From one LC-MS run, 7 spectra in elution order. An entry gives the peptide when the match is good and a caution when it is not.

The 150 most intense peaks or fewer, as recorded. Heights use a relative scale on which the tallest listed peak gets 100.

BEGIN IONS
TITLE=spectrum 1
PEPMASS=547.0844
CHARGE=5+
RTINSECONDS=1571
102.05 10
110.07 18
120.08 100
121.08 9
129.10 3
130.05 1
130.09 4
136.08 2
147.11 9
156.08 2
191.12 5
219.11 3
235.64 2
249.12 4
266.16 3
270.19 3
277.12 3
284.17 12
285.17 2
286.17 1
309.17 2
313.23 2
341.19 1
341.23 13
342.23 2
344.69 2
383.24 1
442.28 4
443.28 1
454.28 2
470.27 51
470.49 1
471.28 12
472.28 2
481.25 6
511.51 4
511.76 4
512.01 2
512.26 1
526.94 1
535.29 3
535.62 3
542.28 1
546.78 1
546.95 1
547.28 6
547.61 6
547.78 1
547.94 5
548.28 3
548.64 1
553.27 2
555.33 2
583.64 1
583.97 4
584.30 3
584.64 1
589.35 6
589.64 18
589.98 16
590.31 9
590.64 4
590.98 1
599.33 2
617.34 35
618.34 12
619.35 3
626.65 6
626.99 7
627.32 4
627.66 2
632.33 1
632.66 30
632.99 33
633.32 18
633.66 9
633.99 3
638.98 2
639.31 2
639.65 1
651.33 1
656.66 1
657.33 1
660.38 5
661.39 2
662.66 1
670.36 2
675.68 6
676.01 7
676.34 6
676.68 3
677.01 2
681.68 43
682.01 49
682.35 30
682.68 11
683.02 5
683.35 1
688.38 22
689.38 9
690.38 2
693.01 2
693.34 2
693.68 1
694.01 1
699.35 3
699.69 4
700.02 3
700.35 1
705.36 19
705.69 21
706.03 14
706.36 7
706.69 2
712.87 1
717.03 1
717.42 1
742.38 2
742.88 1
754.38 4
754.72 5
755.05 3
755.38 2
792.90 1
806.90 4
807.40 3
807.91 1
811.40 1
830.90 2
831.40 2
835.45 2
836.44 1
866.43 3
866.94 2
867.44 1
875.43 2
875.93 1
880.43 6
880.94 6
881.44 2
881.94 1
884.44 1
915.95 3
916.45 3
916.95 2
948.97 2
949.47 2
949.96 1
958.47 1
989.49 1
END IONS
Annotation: [(102.05, "imm(E)"), (110.07, "imm(H)"), (120.08, "imm(F)"), (121.08, "imm(F) 13C"), (129.10, "y1-H2O"), (130.09, "y1-NH3"), (136.08, "imm(Y)"), (147.11, "y1"), (191.12, "int FA-CO"), (219.11, "int FA"), (235.64, "b4²⁺"), (249.12, "int EF-CO"), (266.16, "y2-H2O"), (270.19, "b2"), (277.12, "int EF"), (284.17, "y2"), (285.17, "y2 13C"), (309.17, "b5²⁺"), (313.23, "a3"), (341.23, "b3"), (342.23, "b3 13C"), (344.69, "b6²⁺"), (383.24, "y3"), (442.28, "a4"), (443.28, "a4 13C"), (454.28, "y4"), (470.27, "b4"), (471.28, "b4 13C"), (535.29, "y14³⁺"), (535.62, "y14³⁺ 13C"), (555.33, "y5"), (589.35, "a5"), (589.64, "y15³⁺"), (589.98, "y15³⁺ 13C"), (590.31, "y15³⁺ 13C2"), (590.64, "y15³⁺ 13C3"), (599.33, "b5-H2O"), (617.34, "b5"), (618.34, "b5 13C"), (619.35, "b5 13C2"), (632.66, "y16³⁺"), (632.99, "y16³⁺ 13C"), (633.32, "y16³⁺ 13C2"), (633.66, "y16³⁺ 13C3"), (660.38, "a6"), (661.39, "a6 13C"), (670.36, "b6-H2O"), (681.68, "y17³⁺"), (682.01, "y17³⁺ 13C"), (682.35, "y17³⁺ 13C2"), (682.68, "y17³⁺ 13C3"), (683.35, "precursor⁴⁺"), (688.38, "b6"), (689.38, "b6 13C"), (690.38, "b6 13C2"), (693.01, "b17³⁺"), (693.34, "b17³⁺ 13C"), (693.68, "b17³⁺ 13C2"), (694.01, "b17³⁺ 13C3"), (705.36, "y18³⁺"), (705.69, "y18³⁺ 13C"), (706.03, "y18³⁺ 13C2"), (706.36, "y18³⁺ 13C3"), (754.38, "y19³⁺"), (754.72, "y19³⁺ 13C"), (755.05, "y19³⁺ 13C2"), (755.38, "y19³⁺ 13C3"), (835.45, "b7"), (836.44, "b7 13C")]
Plausible peptides:
  RIAEFAFEYARNNHRSNVTAVHK via the M+1 peak (low)
  RIAEFAFEYARNN(+0.98)HRSNVTAVHK (very low)
  RIAEFAFEYARNNHRSN(+0.98)VTAVHK (very low)
  RIAEFAFEYARN(+0.98)NHRSNVTAVHK (very low)
Protein match: Isocitrate dehydrogenase [NAD] subunit alpha, mitochondrial (IDH3A, P50213)

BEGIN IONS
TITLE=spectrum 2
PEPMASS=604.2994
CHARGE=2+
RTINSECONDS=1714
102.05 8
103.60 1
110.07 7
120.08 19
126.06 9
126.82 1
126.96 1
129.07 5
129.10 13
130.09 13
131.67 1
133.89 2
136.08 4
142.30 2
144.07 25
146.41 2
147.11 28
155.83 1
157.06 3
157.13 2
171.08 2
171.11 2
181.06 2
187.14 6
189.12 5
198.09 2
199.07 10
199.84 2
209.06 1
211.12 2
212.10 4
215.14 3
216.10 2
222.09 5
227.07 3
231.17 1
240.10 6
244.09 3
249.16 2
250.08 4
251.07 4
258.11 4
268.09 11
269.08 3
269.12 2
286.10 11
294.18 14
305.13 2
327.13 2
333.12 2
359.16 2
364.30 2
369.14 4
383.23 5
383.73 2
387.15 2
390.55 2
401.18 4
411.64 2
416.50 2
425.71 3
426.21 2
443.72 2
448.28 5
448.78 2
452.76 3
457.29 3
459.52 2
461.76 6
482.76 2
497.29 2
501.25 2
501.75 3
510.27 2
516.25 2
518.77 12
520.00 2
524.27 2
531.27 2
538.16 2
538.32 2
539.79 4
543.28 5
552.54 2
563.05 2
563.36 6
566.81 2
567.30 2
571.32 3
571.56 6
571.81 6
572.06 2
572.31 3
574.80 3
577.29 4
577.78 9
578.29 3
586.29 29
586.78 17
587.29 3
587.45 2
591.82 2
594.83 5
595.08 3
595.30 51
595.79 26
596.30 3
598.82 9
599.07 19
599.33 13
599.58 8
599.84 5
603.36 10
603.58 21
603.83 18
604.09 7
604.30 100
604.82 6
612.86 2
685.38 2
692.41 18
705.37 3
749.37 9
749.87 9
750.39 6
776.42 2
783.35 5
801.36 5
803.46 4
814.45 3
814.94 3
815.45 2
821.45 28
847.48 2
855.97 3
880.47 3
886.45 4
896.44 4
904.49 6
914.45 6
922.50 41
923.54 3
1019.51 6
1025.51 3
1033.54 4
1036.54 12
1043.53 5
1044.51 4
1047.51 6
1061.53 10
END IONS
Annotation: [(102.05, "imm(E)"), (120.08, "imm(F)"), (129.10, "y1-H2O"), (130.09, "y1-NH3"), (144.07, "a1"), (147.11, "y1"), (198.09, "int NT-H2O"), (216.10, "int NT"), (258.11, "a2"), (268.09, "b2-H2O"), (269.08, "b2-NH3"), (286.10, "b2"), (294.18, "y2"), (359.16, "a3"), (369.14, "b3-H2O"), (387.15, "b3"), (401.18, "b6²⁺"), (461.76, "y7²⁺"), (518.77, "y8²⁺"), (563.36, "y4"), (595.30, "precursor-H2O²⁺"), (595.79, "precursor-NH3²⁺"), (604.30, "precursor²⁺"), (692.41, "y5"), (821.45, "y6"), (904.49, "y7-H2O"), (922.50, "y7"), (1019.51, "y8-NH3"), (1036.54, "y8")]
Plausible peptides:
  (+42.01)-ENTEERLFK (very high)
Formula: C52H82N14O19
Protein match: Serpin B6 (SERPINB6, P35237)

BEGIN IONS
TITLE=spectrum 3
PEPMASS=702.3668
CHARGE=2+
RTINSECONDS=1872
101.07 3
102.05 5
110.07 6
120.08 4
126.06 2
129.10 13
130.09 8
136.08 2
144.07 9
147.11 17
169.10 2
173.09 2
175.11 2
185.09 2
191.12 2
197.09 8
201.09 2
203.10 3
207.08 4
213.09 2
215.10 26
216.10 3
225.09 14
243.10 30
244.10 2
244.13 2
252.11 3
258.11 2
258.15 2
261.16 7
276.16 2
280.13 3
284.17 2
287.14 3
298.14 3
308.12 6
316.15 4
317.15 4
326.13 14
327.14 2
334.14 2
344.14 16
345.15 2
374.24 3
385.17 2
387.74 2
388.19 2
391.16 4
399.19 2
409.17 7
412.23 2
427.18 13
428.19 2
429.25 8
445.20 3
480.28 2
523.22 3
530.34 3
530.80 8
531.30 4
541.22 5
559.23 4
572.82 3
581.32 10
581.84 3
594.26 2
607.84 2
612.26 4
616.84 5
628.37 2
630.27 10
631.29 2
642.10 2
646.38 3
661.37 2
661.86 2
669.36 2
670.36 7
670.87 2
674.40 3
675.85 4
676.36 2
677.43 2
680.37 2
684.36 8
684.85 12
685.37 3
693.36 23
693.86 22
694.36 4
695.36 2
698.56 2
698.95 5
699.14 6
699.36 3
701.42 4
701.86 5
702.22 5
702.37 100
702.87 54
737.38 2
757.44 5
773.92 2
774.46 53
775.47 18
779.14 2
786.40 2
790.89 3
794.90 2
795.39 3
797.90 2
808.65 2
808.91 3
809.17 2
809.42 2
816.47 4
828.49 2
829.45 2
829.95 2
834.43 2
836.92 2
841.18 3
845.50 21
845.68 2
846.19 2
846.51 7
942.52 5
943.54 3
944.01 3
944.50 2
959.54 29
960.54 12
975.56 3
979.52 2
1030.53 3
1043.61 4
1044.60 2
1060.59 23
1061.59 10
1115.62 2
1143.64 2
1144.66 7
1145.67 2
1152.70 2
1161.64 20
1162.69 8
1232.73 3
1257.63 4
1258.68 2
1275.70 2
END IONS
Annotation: [(102.05, "imm(E)"), (120.08, "imm(F)"), (129.10, "y1-H2O"), (130.09, "y1-NH3"), (144.07, "a1"), (147.11, "y1"), (169.10, "int AP"), (173.09, "int AT"), (175.11, "int TT-CO"), (185.09, "int TT-H2O"), (203.10, "int TT"), (215.10, "a2"), (216.10, "int TN"), (225.09, "b2-H2O"), (243.10, "b2"), (244.10, "b2 13C"), (244.13, "y2-NH3"), (261.16, "y2"), (287.14, "int TNA"), (316.15, "a3"), (317.15, "int TTN"), (326.13, "b3-H2O"), (327.14, "b3-H2O 13C"), (344.14, "b3"), (374.24, "y3"), (387.74, "y6²⁺"), (427.18, "b4-H2O"), (428.19, "b4-H2O 13C"), (445.20, "b4"), (530.34, "y4"), (530.80, "y9²⁺"), (531.30, "y9²⁺ 13C"), (541.22, "b5-H2O"), (559.23, "b5"), (581.32, "y10²⁺"), (612.26, "b6-H2O"), (616.84, "y11²⁺"), (630.27, "b6"), (693.36, "precursor-H2O²⁺"), (693.86, "precursor-H2O²⁺ 13C"), (694.36, "precursor-H2O²⁺ 13C2"), (702.37, "precursor²⁺"), (702.87, "precursor²⁺ 13C"), (757.44, "y6-NH3"), (774.46, "y6"), (775.47, "y6 13C"), (845.50, "y7"), (846.51, "y7 13C"), (942.52, "y8-NH3"), (959.54, "y8"), (960.54, "y8 13C"), (1060.59, "y9"), (1061.59, "y9 13C"), (1161.64, "y10"), (1257.63, "b11")]
Plausible peptides:
  (+42.01)-EATTNAPFRLNK (very high)
Formula: C61H98N18O20
Protein match: Leukocyte elastase inhibitor (SERPINB1, P30740)

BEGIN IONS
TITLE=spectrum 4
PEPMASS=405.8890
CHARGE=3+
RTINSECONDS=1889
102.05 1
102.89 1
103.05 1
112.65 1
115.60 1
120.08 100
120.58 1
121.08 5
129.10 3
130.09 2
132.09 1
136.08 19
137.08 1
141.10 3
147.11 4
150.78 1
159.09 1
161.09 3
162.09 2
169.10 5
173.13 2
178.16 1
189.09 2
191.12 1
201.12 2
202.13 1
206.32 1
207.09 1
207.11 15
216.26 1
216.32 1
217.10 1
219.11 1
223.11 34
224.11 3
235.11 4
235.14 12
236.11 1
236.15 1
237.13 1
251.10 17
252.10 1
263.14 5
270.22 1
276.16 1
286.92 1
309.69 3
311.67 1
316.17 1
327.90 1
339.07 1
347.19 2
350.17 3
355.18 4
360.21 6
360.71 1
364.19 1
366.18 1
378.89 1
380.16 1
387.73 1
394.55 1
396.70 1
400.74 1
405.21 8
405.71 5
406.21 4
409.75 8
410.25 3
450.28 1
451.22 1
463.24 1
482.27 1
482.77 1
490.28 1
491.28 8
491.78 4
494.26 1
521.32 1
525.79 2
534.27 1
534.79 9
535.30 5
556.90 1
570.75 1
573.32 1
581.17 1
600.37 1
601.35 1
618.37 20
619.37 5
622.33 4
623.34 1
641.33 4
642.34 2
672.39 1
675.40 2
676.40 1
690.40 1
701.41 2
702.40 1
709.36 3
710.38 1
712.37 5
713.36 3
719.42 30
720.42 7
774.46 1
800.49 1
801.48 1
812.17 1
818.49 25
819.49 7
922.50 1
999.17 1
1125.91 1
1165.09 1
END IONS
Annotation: [(120.08, "imm(F)"), (121.08, "imm(F) 13C"), (129.10, "y1-H2O"), (130.09, "y1-NH3"), (136.08, "imm(Y)"), (137.08, "imm(Y) 13C"), (147.11, "y1"), (173.13, "int VT-CO"), (191.12, "int AF-CO"), (201.12, "int VT"), (202.13, "int VT 13C"), (207.11, "a2"), (217.10, "b2-H2O"), (219.11, "int AF"), (223.11, "int SY-CO"), (224.11, "int SY-CO 13C"), (235.11, "b2"), (235.14, "int YV-CO"), (236.11, "b2 13C"), (236.15, "int YV-CO 13C"), (251.10, "int SY"), (252.10, "int SY 13C"), (263.14, "int YV"), (309.69, "y5²⁺"), (350.17, "int SYV"), (360.21, "y6²⁺"), (360.71, "y6²⁺ 13C"), (364.19, "int YVT"), (380.16, "b3-H2O"), (400.74, "y7-H2O²⁺"), (409.75, "y7²⁺"), (410.25, "y7²⁺ 13C"), (451.22, "int SYVT"), (482.27, "y8-H2O²⁺"), (491.28, "y8²⁺"), (491.78, "y8²⁺ 13C"), (521.32, "y4"), (525.79, "y9-H2O²⁺"), (534.79, "y9²⁺"), (535.30, "y9²⁺ 13C"), (601.35, "y5-NH3"), (618.37, "y5"), (619.37, "y5 13C"), (701.41, "y6-H2O"), (702.40, "y6-NH3"), (719.42, "y6"), (720.42, "y6 13C"), (818.49, "y7"), (819.49, "y7 13C")]
Plausible peptides:
  FSYVTPRAFK (very high)
Formula: C59H86N14O14
Protein match: Ubiquitin carboxyl-terminal hydrolase 15 (USP15, Q9Y4E8)

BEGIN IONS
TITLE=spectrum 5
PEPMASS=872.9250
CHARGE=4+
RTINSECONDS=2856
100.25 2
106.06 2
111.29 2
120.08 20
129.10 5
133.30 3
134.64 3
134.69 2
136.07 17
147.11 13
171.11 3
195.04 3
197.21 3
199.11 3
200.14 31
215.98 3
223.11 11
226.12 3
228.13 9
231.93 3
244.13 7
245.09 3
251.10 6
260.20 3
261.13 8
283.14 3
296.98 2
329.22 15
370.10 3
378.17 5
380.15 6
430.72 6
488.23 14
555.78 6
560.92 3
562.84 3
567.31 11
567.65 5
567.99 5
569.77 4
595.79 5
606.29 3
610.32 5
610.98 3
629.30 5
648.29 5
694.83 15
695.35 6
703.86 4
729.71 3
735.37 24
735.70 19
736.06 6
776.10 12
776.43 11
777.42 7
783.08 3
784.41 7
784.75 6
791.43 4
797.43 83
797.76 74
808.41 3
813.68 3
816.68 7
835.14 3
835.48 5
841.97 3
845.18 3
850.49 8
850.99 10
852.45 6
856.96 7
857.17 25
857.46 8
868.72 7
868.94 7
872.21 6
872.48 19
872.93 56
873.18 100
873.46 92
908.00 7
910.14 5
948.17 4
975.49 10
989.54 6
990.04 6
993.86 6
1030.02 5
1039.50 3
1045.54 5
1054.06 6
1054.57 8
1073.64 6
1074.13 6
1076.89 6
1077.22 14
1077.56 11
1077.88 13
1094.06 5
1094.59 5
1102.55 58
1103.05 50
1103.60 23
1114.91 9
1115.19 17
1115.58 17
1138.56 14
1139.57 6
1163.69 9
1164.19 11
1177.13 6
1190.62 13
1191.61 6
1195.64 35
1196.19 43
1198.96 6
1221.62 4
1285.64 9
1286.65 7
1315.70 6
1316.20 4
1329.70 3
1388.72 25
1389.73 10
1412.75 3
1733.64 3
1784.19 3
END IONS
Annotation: [(120.08, "imm(F)"), (129.10, "y1-H2O"), (136.07, "imm(Y)"), (147.11, "y1"), (260.20, "y2"), (261.13, "b2"), (430.72, "b7²⁺"), (488.23, "b8²⁺"), (567.31, "y15³⁺"), (569.77, "b9²⁺"), (648.29, "b5"), (735.37, "y19³⁺"), (735.70, "y19³⁺ 13C"), (784.41, "y20³⁺"), (784.75, "y20³⁺ 13C"), (872.93, "precursor⁴⁺"), (873.18, "precursor⁴⁺ 13C"), (1094.06, "y19-NH3²⁺"), (1102.55, "y19²⁺"), (1103.05, "y19²⁺ 13C")]
Plausible peptides:
  IM(+15.99)YSHLVDYFPEYDGPQRDAQAAREFILK (high)
Formula: C159H234N40O47S
Protein match: Guanine nucleotide-binding protein G(q) subunit alpha (GNAQ, P50148)

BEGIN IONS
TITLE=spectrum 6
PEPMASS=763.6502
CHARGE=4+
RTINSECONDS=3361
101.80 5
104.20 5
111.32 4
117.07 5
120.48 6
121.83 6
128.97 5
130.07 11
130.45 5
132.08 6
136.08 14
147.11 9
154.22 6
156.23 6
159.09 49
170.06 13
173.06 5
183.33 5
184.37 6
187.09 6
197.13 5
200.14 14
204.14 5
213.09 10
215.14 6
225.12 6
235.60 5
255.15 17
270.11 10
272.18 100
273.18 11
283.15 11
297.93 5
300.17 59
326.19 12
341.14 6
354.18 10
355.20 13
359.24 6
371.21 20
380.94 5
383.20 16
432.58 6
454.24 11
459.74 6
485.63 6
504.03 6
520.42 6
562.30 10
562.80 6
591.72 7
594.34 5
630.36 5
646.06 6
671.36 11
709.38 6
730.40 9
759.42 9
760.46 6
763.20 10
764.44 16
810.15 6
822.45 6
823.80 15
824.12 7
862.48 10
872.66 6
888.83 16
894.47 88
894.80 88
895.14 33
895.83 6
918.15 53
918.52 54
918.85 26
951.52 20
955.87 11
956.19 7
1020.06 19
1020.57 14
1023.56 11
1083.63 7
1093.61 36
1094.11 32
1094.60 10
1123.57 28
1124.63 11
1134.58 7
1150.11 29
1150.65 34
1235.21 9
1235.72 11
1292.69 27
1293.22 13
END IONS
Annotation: [(136.08, "imm(Y)"), (147.11, "y1"), (159.09, "imm(W)"), (173.06, "int DG"), (197.13, "int TL-H2O"), (213.09, "int PD"), (215.14, "int TL"), (272.18, "a2"), (273.18, "a2 13C"), (300.17, "b2"), (341.14, "int APDG"), (371.21, "b3"), (594.34, "y4"), (709.38, "y5"), (894.47, "y23³⁺"), (894.80, "y23³⁺ 13C"), (895.14, "y23³⁺ 13C2"), (918.15, "y24³⁺"), (1123.57, "y9"), (1150.11, "y19²⁺"), (1292.69, "y22²⁺")]
Plausible peptides:
  WLAPDGLIFPDRATLYVTAIEDRQYK (high)
Formula: C142H215N35O40
Protein match: Protein arginine N-methyltransferase 1 (PRMT1, Q99873)

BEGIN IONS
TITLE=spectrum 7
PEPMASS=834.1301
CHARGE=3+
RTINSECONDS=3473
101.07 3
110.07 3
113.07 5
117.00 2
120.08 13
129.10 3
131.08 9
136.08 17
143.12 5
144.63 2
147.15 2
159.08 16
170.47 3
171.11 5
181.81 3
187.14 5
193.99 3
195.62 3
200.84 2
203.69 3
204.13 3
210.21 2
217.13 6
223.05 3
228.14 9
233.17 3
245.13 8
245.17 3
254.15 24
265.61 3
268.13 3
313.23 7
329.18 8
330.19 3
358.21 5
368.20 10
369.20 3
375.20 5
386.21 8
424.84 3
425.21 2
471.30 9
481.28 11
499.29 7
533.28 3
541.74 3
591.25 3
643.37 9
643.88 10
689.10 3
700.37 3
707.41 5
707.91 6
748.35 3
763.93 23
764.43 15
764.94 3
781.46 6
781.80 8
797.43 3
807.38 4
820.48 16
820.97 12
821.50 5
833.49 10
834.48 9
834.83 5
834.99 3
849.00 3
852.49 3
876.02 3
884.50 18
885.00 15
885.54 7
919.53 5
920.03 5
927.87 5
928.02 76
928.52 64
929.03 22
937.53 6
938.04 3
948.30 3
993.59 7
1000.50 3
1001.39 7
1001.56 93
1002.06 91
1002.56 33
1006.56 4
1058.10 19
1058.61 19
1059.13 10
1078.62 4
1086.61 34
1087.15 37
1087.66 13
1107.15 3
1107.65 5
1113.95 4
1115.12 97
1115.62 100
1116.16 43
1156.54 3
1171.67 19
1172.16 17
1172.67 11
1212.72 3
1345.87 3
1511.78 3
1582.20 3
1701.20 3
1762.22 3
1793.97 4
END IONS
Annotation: [(101.07, "imm(Q)"), (120.08, "imm(F)"), (129.10, "y1-H2O"), (131.08, "a2"), (143.12, "int LG-CO"), (159.08, "b2"), (171.11, "int LG"), (228.14, "int LGG"), (254.15, "b3-H2O"), (313.23, "y3-H2O"), (329.18, "b4"), (330.19, "b4 13C"), (368.20, "b5-H2O"), (369.20, "b5-H2O 13C"), (375.20, "int GGLF"), (386.21, "b5"), (481.28, "b6-H2O"), (499.29, "b6"), (763.93, "y13²⁺"), (764.43, "y13²⁺ 13C"), (764.94, "y13²⁺ 13C2"), (820.48, "y14²⁺"), (820.97, "y14²⁺ 13C"), (884.50, "y15²⁺"), (885.00, "y15²⁺ 13C"), (928.02, "y16²⁺"), (928.52, "y16²⁺ 13C"), (929.03, "y16²⁺ 13C2"), (1001.56, "y17²⁺"), (1002.06, "y17²⁺ 13C"), (1002.56, "y17²⁺ 13C2"), (1058.10, "y18²⁺"), (1058.61, "y18²⁺ 13C"), (1086.61, "y19²⁺"), (1115.12, "y20²⁺"), (1115.62, "y20²⁺ 13C"), (1171.67, "y21²⁺"), (1172.16, "y21²⁺ 13C"), (1172.67, "y21²⁺ 13C2")]
Plausible peptides:
  GTLGGLFSQILQGEDIVRERAIK (high)
Formula: C110H186N32O34
Protein match: Apoptosis inhibitor 5 (API5, Q9BZZ5)

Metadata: Organism: Homo sapiens. Proteins were cut into peptides with trypsin. Ion dissociation was performed by HCD.